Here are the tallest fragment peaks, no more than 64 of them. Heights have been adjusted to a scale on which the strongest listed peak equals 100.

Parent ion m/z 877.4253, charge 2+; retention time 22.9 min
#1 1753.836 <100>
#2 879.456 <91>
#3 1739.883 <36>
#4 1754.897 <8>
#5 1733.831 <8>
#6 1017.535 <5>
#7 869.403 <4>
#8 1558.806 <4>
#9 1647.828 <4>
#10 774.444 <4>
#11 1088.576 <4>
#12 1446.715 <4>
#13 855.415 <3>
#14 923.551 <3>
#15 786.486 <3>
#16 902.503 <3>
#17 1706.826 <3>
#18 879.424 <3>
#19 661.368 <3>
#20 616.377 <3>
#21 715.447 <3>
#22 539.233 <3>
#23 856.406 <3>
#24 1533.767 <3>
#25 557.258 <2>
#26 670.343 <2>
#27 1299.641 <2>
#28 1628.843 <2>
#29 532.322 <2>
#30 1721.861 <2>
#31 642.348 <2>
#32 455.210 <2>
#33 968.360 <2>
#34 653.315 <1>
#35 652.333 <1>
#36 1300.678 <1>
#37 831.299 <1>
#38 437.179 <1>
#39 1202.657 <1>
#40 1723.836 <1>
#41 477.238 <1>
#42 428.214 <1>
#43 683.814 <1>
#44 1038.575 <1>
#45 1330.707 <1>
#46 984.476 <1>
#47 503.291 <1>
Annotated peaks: parent 1753.84, y_12 1446.72, y_8 923.55, y_7 786.49, y_5 616.38, y_6 715.45, y_13 1533.77, y_11 1299.64, b_7 968.36, b_6 831.30, b_3-H2O 437.18, y_9 1038.58, y_4 503.29
Assignment: (cam)-YSFC(cam)TDHAVLVQTR
Chance of being right: 40%
Competing matches: n/a
Neutral mass: 1752.836 Da

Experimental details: Species sampled: Mus musculus. Sample conditions: material: bone marrow myeloma cells; treatment: immunoprecipitation with anti-YBX1 antibody; extract: YBX1 immunoprecipitate, in-gel trypsin digest. Proteins were subjected to digestion with trypsin. Recorded with CID fragmentation (instrument: Q Exactive HF).